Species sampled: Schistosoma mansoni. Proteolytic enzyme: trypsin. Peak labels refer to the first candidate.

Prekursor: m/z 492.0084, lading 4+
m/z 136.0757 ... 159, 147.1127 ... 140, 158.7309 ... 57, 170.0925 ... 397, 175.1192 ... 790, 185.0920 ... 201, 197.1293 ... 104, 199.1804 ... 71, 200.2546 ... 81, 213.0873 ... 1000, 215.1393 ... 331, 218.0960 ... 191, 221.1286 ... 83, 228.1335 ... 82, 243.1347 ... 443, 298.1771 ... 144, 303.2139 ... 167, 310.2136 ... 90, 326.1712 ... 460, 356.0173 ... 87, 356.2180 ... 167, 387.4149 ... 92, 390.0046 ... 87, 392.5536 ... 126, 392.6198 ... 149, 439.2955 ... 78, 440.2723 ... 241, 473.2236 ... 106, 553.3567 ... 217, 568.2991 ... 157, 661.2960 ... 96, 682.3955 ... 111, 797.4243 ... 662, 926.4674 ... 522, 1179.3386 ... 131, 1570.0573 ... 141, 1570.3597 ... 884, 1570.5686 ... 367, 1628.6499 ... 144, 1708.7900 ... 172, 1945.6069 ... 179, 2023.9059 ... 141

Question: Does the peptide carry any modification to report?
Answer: None to report.

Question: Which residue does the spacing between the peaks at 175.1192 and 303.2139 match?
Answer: Gap: 128.0947 | Match: lysine (K) | Residue mass: 128.0950

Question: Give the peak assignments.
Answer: 175.1192 y1 +R, 303.2139 y2 +K, 440.2723 y3 +H, 553.3567 y4 +L, 682.3955 y5 +E, 797.4243 y6 +D, 926.4674 y7 +E, 243.1347 b2 +EL, 356.2180 b3 +I, 568.2991 b5 +PD, 215.1393 a2, 326.1712 int IPD

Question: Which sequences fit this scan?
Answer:
#1 ELIPDILNMEDELHKR - confident